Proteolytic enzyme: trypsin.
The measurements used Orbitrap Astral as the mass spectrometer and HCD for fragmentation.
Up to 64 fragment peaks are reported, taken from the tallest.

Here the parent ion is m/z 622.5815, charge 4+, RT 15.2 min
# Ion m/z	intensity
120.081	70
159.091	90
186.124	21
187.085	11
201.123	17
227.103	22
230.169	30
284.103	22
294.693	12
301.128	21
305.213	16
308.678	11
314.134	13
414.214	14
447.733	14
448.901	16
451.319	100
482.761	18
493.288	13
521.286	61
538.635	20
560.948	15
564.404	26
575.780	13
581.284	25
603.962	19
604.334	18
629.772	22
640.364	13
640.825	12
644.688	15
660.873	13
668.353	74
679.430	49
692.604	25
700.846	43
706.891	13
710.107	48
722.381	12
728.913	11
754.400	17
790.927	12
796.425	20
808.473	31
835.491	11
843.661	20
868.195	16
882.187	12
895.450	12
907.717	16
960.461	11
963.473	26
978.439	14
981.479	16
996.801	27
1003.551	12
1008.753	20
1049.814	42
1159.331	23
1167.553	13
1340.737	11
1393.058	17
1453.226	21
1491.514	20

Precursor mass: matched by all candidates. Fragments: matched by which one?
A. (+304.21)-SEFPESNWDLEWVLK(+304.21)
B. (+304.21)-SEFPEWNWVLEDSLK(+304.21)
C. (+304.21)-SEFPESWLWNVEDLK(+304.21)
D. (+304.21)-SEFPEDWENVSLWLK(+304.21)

The answer is C.

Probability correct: 99%
Identified fragments: 451.319 -> y1 +K(+304.21), 564.404 -> y2 +L, 679.430 -> y3 +D, 808.473 -> y4 +E, 604.334 -> y7^2 +WNV, 660.873 -> y8^2 +L, 521.286 -> b2 +(+304.21)-SE, 668.353 -> b3 +F, 981.479 -> b6 +PES, 1167.553 -> b7 +W, 963.473 -> b6-H2O, 493.288 -> a2, 640.364 -> a3, 227.103 -> PE internal, 301.128 -> WN internal, 314.134 -> PES internal, 414.214 -> LWN internal, 120.081 -> immonium F, 159.091 -> immonium W, 305.213 -> whole tag